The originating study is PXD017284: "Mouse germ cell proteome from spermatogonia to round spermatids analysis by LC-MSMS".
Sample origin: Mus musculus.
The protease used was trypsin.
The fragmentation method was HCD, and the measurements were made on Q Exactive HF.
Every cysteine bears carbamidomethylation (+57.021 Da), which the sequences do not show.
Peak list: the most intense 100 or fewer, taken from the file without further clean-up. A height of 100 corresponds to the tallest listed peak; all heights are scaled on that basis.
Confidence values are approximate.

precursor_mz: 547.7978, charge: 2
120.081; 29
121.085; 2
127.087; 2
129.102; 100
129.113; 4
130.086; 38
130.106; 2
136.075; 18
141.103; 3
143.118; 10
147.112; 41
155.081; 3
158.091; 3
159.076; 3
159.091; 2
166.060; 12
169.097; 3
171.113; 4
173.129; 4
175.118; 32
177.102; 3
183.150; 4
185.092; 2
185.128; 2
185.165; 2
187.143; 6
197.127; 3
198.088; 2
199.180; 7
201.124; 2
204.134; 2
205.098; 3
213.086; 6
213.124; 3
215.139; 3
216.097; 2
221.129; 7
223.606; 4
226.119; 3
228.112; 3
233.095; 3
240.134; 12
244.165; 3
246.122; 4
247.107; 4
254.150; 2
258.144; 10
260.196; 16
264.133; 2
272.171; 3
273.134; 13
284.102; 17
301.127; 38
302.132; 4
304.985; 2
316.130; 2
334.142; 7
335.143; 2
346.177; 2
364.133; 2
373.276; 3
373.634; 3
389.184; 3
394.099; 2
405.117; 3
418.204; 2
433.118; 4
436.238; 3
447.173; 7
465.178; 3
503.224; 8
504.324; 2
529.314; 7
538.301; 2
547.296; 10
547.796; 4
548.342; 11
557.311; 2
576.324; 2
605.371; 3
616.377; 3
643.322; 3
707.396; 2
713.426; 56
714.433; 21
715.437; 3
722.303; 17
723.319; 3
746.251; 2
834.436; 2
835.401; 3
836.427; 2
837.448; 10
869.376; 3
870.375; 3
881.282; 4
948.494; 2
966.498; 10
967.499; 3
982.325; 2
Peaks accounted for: y1 +K (147.11), y2 +L (260.20), y3 +I (373.28), y4 +M (504.32), y5 +T (605.37), y7 +TM (837.45), y8 +E (966.50), b2 +KE (258.14), b7 (835.40), b7^2 (418.20), b8 +L (948.49), y1-18 (129.10), y1-17 (130.09), b2-18 (240.13), precursor^2 (547.80), internal-TMT-18 (316.13), internal-TMT (334.14), internal-TMI (346.18), internal-MTM (364.13), internal-TMTM (465.18), y1-18 13C (130.11), internal-TMT 13C (335.14), y8 13C (967.50)
Ranked matches: {"KETMTMILK": "near certain, 99%"}
Formula: C47H87N11O14S2 | Explained intensity: 36% | Bond coverage: 7 of 8 | Measured neutral mass: 1093.581 Da